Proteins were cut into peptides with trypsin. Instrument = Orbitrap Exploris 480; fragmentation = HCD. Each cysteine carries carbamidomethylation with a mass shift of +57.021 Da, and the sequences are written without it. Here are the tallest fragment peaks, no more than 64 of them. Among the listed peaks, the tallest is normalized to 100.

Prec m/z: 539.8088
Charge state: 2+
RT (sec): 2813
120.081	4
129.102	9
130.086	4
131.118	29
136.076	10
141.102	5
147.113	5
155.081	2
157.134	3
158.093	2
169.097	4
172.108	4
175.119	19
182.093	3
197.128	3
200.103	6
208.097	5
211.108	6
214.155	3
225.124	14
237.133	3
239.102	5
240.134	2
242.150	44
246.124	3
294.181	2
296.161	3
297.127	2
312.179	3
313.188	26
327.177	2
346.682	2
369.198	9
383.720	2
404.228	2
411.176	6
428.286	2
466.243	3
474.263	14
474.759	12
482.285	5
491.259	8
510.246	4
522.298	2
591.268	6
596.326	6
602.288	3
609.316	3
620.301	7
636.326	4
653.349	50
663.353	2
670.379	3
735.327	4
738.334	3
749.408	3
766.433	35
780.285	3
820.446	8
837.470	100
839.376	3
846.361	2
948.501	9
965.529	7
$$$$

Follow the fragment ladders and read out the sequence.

A neutral mass of 1077.603 Da follows from the precursor at m/z 539.8088 with charge 2+.

y ladder from the C-terminus, baseline water + proton = 19.018:
y1 175.119: +156.101 = R
y2 312.179: +137.060 = H
y3 369.198: +57.019 = G
y4 482.285: +113.087 = L/I
y5 596.326: +114.041 = N
y6 653.349: +57.023 = G
y7 766.433: +113.084 = L/I
y8 837.470: +71.037 = A
y9 965.529: +128.059 = Q
From: last y ion; to: whole peptide (MH+); difference: 113.08 = L/I

b series, N-terminal end first, starting from the mass of a proton (1.007):
b2 242.150: +241.143 = a mass that would fit L/I + Q
b3 313.188: +71.038 = A

The matching sequence is IQAIGNLGHR, which has a calculated mass of 1077.604 Da. The steps do not tell L from I, so the letters chosen there are not shown by the ladders.

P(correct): 99%
Peak identities: y1 at 175.119 | y2 at 312.179 | y3 at 369.198 | y4 at 482.285 | y5 at 596.326 | y6 at 653.349 | y6^2+ at 327.177 | y7 at 766.433 | y7^2+ at 383.720 | y8 at 837.470 | y9 at 965.529 | b2 at 242.150 | b3 at 313.188 | y1-NH3 at 158.093 | y6-NH3 at 636.326 | y7-NH3 at 749.408 | y8-NH3 at 820.446 | y9-NH3 at 948.501 | y9-NH3^2+ at 474.759 | b2-NH3 at 225.124 | b3-NH3 at 296.161 | a2 at 214.155 | int QA-CO at 172.108 | int QA at 200.103